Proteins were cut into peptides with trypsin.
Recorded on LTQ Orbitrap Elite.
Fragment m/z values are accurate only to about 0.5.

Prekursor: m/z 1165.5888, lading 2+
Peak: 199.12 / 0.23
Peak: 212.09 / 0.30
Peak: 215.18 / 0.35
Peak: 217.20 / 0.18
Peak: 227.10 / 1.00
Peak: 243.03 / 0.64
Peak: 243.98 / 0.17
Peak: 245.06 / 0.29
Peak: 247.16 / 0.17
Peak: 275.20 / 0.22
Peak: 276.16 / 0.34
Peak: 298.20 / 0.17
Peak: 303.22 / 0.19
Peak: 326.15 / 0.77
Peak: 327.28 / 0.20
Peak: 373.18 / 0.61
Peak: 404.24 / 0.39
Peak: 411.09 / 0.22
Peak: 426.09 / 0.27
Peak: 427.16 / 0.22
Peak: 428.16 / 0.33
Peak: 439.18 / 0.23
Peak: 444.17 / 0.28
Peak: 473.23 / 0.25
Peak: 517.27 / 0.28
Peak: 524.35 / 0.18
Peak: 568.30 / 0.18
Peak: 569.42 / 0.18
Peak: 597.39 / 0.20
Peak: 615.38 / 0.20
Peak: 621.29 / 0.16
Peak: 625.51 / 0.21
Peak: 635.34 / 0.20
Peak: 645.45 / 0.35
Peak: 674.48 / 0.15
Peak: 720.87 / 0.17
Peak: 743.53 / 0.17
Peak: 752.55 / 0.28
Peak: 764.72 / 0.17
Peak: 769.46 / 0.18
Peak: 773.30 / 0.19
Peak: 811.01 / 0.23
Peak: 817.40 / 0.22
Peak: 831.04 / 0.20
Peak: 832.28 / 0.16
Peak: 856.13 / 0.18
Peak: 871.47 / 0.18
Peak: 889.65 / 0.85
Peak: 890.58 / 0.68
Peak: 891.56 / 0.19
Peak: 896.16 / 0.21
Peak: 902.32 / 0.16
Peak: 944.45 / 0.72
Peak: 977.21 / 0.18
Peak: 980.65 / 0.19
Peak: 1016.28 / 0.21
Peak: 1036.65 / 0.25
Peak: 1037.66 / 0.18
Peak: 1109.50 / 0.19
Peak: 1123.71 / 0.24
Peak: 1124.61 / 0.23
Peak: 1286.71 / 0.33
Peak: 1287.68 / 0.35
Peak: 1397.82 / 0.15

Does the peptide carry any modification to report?
No, there is none to report.

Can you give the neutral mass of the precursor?
2329.163 Da = 2 × (m/z − 1.00728).

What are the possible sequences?
LESNPEVFQYSFPFKIEGAK [0.99]

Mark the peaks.
y3 at 275.20, y4 at 404.24, y5 at 517.27, y6 at 645.45, y8 at 889.65, y9 at 1036.65, y10 at 1123.71, y11 at 1286.71, y14^2+ at 831.04, y16^2+ at 944.45, b2 at 243.03, b4 at 444.17, b7 at 769.46, y8-H2O at 871.47, y12-NH3 at 1397.82, b4-H2O at 426.09, b5-NH3 at 524.35, b7-NH3 at 752.55, a2 at 215.18, y9 M+1 at 1037.66

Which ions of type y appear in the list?
y3, y4, y5, y6, y8, y9, y10, y11, y14 and y16.

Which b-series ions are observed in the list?
b2, b4 and b7.

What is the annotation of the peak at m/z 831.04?
The peak at m/z 831.04 belongs to y14^2+, i.e. the last 14 residues (VFQYSFPFKIEGAK), charge 2+.

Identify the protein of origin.
Yeast cell wall synthesis Kre9/Knh1-like N-terminal domain-containing protein (FOXG_00636, A0A0J9U9I9), residues 107 to 126.